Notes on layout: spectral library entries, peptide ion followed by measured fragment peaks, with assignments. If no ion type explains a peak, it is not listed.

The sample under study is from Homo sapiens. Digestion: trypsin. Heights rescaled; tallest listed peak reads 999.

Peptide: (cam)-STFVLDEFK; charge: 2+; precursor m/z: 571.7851
218.113 30 a2+
228.095 61 b2-H2O+
245.073 68 int DE
294.177 139 y2+
358.161 147 int LDE
375.163 128 b3-H2O+
393.177 66 b3+
423.221 115 y3+
492.240 122 b4+
538.246 288 y4+
651.331 642 y5+
750.395 691 y6+
897.466 999 y7+
998.512 102 y8+
Conf.: 85%